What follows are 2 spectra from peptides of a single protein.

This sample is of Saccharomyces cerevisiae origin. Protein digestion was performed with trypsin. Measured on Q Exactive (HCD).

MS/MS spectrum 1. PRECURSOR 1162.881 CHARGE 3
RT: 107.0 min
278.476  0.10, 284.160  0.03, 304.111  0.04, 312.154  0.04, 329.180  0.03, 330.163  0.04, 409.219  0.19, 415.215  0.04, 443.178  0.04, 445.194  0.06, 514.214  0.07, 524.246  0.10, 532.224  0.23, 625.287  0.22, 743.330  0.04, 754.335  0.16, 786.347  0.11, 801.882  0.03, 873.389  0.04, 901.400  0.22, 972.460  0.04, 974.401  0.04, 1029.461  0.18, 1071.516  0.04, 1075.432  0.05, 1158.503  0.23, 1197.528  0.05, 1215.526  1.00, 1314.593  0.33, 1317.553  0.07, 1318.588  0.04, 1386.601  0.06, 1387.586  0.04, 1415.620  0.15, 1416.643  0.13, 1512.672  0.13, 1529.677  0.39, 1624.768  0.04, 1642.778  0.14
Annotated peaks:
409.219: y3 +SFR
524.246: y4 +D
625.287: y5 +T
754.335: y6 +E
901.400: y7 +F
1029.461: y8 +Q
1158.503: y9 +E
1215.526: y10 +G
1314.593: y11 +V
1415.620: y12 +T
1529.677: y13 +N
1642.778: y14 +L
330.163: b3 +DLT
445.194: b4 +D
532.224: b5 +S
974.401: b9
1075.432: b10 +T
1317.553: b12 +LE
1197.528: y10-H2O
1512.672: y13-NH3
1624.768: y14-H2O
312.154: b3-H2O
514.214: b5-H2O
1386.601: b13-H2O
304.111: internal TDS
329.180: internal LNT
415.215: internal ESVV
443.178: internal PSEE
Suggested sequence: DLTDSPSEETLESVVELLNTVGEQFETDSFR
Assignment confidence: very high, 99%

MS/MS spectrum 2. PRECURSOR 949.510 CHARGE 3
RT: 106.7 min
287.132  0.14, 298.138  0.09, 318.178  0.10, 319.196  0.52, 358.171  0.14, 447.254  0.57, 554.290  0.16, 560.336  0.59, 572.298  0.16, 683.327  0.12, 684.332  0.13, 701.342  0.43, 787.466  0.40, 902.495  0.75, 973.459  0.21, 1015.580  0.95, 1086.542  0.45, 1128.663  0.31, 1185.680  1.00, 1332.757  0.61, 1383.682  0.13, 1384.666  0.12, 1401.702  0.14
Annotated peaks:
319.196: y3 +TAK
447.254: y4 +Q
560.336: y5 +I
787.466: y7 +NI
902.495: y8 +D
1015.580: y9 +L
1128.663: y10 +I
1185.680: y11 +G
1332.757: y12 +F
287.132: b3 +TGQ
358.171: b4 +A
572.298: b6 +TL
701.342: b7 +E
973.459: b10 +GSQ
1086.542: b11 +L
1401.702: b14 +LDS
554.290: b6-H2O
683.327: b7-H2O
684.332: b7-NH3
1383.682: b14-H2O
1384.666: b14-NH3
318.178: internal LFG
Suggested sequence: TGQATLEGSQLLDSLFGILDNIIQTAK
Assignment confidence: very high, 99%

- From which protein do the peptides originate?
  Eukaryotic initiation factor 4F subunit p150 (TIF4631, P39935).

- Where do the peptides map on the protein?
  DLTDSPSEETLESVVELLNTVGEQFETDSFR (774-804), TGQATLEGSQLLDSLFGILDNIIQTAK (805-831).

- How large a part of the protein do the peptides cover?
  58 of 952 residues covered (6%).